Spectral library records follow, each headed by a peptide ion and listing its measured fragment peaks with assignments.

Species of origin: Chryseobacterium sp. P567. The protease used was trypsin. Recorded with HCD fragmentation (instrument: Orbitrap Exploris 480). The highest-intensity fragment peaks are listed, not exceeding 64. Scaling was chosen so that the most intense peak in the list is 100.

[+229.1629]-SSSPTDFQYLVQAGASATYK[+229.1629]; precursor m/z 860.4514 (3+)
	119.948 [3]
	120.081 [60] [immonium F]
	136.076 [64] [immonium Y]
	165.102 [4]
	172.108 [3] [int. QA-CO]
	185.165 [4]
	200.103 [9] [int. QA]
	202.077 [17]
	228.134 [9] [int. VQ]
	230.170 [20] [tag ion]
	235.108 [4] [int. DF-CO]
	249.159 [6] [int. YL-CO]
	257.124 [4] [int. QAG]
	263.102 [4] [int. DF]
	276.134 [21] [int. FQ]
	277.154 [8] [int. YL]
	292.129 [4] [int. QY]
	296.124 [3] [int. PTD-H2O]
	299.171 [4] [int. VQA]
	314.134 [5] [int. PTD]
	336.182 [4]
	341.218 [3] [int. LVQ]
	376.276 [38] [y_1]
	391.162 [5] [int. DFQ]
	393.695 [16]
	402.700 [15]
	467.229 [4]
	476.234 [42]
	484.748 [4]
	491.266 [27] [b_3]
	531.258 [4]
	539.339 [32] [y_2]
	540.264 [24]
	589.261 [5] [int. PTDFQ]
	612.790 [4]
	613.283 [5]
	621.795 [51]
	640.386 [41] [y_3]
	678.339 [7]
	689.366 [16] [b_5]
	711.423 [27] [y_4]
	780.443 [4] [y_5-H2O]
	798.455 [36] [y_5]
	803.392 [3]
	804.392 [100] [b_6]
	827.415 [4]
	827.919 [6]
	869.491 [15] [y_6]
	908.501 [8] [y_7-H2O]
	926.513 [56] [y_7]
	951.460 [27] [b_7]
	968.488 [3]
	979.537 [3] [y_8-H2O]
	997.550 [27] [y_8]
	1051.524 [5] [a_8]
	1079.519 [67] [b_8]
	1107.599 [4] [y_9-H2O]
	1108.587 [8] [y_9-NH3]
	1125.608 [19] [y_9]
	1214.586 [5] [a_9]
	1224.685 [7] [y_10]
	1242.583 [29] [b_9]
	1355.666 [16] [b_10]
	1454.737 [8] [b_11]
How sure: very high